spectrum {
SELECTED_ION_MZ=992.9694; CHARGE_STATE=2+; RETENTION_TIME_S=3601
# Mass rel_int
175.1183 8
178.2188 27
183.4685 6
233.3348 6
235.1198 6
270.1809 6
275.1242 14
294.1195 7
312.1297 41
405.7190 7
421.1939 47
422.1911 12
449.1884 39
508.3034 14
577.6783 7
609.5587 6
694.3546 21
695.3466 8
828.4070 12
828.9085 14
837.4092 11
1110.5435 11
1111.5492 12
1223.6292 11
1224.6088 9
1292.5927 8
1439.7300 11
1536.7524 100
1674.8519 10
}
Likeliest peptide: SSHHPTDITSLDQYVER
Reliability: 0.90
Calculated monoisotopic mass: 1983.9286 Da
Error: -2.2 ppm
Explained intensity: 72%
Peptide ends: one end was not made by the enzyme
Order not fixed by the main ion series: S1-H3, P5-D7, T9-D12, Q13-E16
Peak identities: [(175.1183, "y1"), (694.3546, "y5"), (1110.5435, "y9"), (1223.6292, "y10"), (1536.7524, "y13"), (837.4092, "y14++"), (312.1297, "b3"), (449.1884, "b4"), (828.4070, "y14-H2O++"), (294.1195, "b3-H2O"), (421.1939, "a4"), (235.1198, "int. HP"), (275.1242, "int. HH"), (828.9085, "y14-H2O++ isotope"), (1111.5492, "y9 isotope")]

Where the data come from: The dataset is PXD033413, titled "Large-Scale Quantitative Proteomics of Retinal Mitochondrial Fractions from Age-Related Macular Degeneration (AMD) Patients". Sample: Homo sapiens. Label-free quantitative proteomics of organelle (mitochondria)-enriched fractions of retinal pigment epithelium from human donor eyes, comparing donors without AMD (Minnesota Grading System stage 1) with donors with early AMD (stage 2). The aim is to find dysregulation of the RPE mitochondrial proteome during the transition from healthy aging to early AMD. Conditions of this sample: material: retinal pigment epithelium, organelle-enriched fraction; clinical group: no AMD (Minnesota Grading System stage 1). Protease for the digest: trypsin. Data were collected on Orbitrap Fusion Lumos.